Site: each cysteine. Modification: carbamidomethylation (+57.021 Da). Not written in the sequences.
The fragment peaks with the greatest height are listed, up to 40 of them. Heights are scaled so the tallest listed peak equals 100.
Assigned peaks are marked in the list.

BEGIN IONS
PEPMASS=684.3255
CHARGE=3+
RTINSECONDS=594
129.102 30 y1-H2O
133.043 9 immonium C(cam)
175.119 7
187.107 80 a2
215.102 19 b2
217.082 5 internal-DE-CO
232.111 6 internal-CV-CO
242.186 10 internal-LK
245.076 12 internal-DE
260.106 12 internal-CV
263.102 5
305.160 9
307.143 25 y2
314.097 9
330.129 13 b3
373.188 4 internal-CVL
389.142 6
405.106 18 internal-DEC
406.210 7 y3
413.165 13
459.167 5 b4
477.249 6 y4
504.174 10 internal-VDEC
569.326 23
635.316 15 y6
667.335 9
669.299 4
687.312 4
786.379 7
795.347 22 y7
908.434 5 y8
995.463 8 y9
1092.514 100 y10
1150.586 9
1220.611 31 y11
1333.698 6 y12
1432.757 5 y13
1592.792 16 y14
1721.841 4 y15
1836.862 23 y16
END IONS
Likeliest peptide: DVDECVLKPSICGTAVCK
Probability: 99%
Alternative assignments: -
Mods: only the fixed ones | Chemical formula: C84H143N23O30S3 | Share of listed intensity explained: 83% | Cleavages seen: 14 of 17 | Order not fixed by the main ion series: D1-V2, G13-T14, C17-K18

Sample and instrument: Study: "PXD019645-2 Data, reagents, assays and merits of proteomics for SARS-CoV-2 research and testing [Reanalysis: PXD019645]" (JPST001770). The digesting enzyme was trypsin. MS instrument: Orbitrap Fusion Lumos.